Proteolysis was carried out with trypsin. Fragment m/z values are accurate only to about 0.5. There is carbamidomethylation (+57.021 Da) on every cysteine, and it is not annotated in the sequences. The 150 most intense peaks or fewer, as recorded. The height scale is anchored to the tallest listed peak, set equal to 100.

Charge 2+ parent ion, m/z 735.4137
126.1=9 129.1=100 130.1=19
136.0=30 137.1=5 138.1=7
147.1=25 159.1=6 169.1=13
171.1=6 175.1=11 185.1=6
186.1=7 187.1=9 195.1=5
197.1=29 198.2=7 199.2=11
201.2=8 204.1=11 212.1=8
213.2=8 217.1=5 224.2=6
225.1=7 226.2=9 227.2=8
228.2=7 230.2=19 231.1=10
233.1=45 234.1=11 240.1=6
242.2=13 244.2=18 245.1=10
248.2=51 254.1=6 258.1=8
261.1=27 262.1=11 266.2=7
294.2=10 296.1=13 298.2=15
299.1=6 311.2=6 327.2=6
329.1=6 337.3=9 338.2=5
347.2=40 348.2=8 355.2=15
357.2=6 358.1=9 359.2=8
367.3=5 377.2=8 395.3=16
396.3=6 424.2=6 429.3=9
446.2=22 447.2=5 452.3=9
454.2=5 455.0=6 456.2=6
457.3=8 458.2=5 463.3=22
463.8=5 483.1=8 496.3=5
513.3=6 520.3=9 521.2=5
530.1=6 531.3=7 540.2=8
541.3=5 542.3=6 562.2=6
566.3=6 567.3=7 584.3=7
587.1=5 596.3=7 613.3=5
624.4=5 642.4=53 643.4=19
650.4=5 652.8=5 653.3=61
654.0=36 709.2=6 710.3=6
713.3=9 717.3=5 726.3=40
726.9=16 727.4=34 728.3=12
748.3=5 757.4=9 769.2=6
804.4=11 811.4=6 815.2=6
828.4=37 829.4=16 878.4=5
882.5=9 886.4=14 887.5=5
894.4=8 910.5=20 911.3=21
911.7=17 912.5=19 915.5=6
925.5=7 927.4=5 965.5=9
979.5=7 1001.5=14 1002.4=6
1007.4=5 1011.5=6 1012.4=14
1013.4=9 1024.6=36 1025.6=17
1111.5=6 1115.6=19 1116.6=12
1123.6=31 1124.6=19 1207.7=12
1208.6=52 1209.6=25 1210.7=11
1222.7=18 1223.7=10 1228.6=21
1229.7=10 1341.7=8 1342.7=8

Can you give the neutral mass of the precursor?
1468.813 Da [(m/z − 1.00728) × 2].

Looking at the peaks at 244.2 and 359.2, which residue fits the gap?
The spacing of 115.0 matches aspartate (D), whose residue mass is 115.0.

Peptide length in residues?
It contains 13 residues.

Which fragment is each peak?
y1 = 147.1, y2 = 244.2, y3 = 359.2, y4 = 446.2, y10 = 1115.6, y11 = 1228.6, y12 = 1341.7, b2 = 242.2, b3 = 355.2, b8 = 910.5, b9 = 1024.6, y1-H2O = 129.1, y2-H2O = 226.2, y5-H2O = 542.3, y6-H2O = 613.3, b2-H2O = 224.2, b2-NH3 = 225.1, b3-H2O = 337.3, b11-H2O = 1208.6, a3 = 327.2, y4 isotope = 447.2, b9 isotope = 1025.6, y10 isotope = 1116.6, y11 isotope = 1229.7, y12 isotope = 1342.7

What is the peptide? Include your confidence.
{"KILLEELANSDPK": "99%"}

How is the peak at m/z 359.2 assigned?
You are looking at y3 at m/z 359.2, which corresponds to the last 3 residues (DPK), charge 1+.